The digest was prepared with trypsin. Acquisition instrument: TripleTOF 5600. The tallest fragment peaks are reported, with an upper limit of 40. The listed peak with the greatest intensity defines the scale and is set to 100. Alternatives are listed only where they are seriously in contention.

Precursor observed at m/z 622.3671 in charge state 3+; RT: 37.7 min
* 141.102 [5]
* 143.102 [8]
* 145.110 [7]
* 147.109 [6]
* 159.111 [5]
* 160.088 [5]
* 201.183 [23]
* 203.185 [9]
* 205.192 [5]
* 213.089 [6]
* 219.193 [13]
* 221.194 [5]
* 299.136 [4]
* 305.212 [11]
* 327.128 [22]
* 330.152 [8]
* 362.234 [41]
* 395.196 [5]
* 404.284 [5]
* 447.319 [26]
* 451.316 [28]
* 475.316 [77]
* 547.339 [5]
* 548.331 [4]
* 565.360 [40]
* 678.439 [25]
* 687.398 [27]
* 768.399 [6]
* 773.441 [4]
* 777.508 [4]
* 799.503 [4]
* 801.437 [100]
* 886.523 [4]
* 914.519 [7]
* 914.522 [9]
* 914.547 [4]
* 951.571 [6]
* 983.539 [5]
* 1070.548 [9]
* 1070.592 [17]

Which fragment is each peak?
b5	801.44
b2	475.32
b1	362.23
y2	565.36
y1	451.32
b4	687.40
a2	447.32
y3	678.44
internal PDN	327.13
tag ion	305.21
b6	914.52
y6	951.57
b7-H2O	983.54
y4	777.51
a6	886.52
y2-NH3	548.33
a5	773.44

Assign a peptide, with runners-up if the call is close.
(itraq8)-GLPDNISSVLNK(itraq8)
Est. probability: 99%

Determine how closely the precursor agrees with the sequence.
With a calculated m/z of 622.3699, the error comes to -4.5 ppm.

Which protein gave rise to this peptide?
UTP--glucose-1-phosphate uridylyltransferase (Ugp2, Q91ZJ5), residues 96 to 107.

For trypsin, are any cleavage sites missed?
Zero missed sites.

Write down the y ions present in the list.
y1, y2, y3, y4 and y6.